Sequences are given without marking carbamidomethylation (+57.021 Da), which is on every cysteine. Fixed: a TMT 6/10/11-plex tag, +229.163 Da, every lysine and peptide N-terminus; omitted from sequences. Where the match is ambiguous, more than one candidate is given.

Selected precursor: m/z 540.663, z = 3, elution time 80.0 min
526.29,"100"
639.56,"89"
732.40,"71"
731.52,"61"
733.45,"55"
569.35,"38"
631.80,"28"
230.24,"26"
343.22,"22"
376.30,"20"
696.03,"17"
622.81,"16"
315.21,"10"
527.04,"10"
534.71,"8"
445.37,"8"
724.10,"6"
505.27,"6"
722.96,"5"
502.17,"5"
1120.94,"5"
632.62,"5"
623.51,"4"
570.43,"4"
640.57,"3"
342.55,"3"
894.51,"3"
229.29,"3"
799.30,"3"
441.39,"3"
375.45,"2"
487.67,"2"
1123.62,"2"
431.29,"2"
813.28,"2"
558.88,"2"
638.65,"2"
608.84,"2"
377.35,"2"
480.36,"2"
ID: LPEAVQLIEK with a sodium ion in place of a proton (+21.982 Da); the site is not settled
Confidence: highly likely, 90%
Observed mass: 1618.967 Da
Marked peaks: a1 (315.21), b1 (343.22), y1 (376.30), y5^2 (441.39), y7^2 (526.29), precursor-H2O^3 (534.71), b3 (569.35), b3+i (570.43), b9^2 (622.81), y9^2 (639.56)

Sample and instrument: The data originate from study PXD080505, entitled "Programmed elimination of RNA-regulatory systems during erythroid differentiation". The study covers Homo sapiens and Mus musculus. The study asks how the CTLH (GID) ubiquitin ligase complex, directed by YPEL5, eliminates RNA-regulatory proteins during late erythropoiesis. These runs are the 12 basic reversed-phase fractions of one TMT-multiplexed proteomics experiment on sorted blood reticulocytes, apparently comparing mice deficient in UBE2H or MAEA (CTLH pathway components) with controls. Sorted reticulocytes lysed in urea, reduced/alkylated, chloroform-methanol precipitated, Trypsin/LysC digested, TMT labeled, pooled, basic pH reversed-phase fractionated (12 fractions), nanoLC on Accucore C18, Orbitrap Lumos/Ascend with FAIMS in SPS-MS3 mode. Cleaved with trypsin. The method of fragmentation was CID. Fragments were measured at unit resolution, so match them within 0.5 m/z.